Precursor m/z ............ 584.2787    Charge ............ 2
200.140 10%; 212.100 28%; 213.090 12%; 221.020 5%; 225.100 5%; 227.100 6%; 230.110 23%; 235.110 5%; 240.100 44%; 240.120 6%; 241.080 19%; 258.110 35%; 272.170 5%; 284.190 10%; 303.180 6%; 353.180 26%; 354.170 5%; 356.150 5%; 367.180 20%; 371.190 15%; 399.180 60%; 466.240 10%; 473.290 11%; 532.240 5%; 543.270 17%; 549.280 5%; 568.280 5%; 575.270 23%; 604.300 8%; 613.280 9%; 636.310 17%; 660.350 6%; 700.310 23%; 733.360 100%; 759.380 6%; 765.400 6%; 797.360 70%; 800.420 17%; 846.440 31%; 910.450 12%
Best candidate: QELPSM(ox)YQR
Chance of being right: 0.99
Mods: oxidation on M6; Theoretical neutral mass: 1166.5390 Da; Bond coverage: 6 of 8; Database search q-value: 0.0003; Source protein: Prohibitin-2 (Phb2, Q5XIH7); Location: 115-123; Neutral mass: 1166.543 Da; Peptide ends: one end was not made by the enzyme
Peaks accounted for: y2 303.180, y3 466.240, y4 613.280, y5 700.310, y6 797.360, y6(2+) 399.180, y7 910.450, b2 258.110, b3 371.190, y4-CH4SO 549.280, y5-CH4SO 636.310, y6-CH4SO 733.360, b2-H2O 240.100, b2-NH3 241.080, b3-H2O 353.180, b3-NH3 354.170, a2 230.110, p-H2O(2+) 575.270

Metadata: Sample species: Rattus norvegicus. Digested with trypsin. MS instrument: Q Exactive HF-X.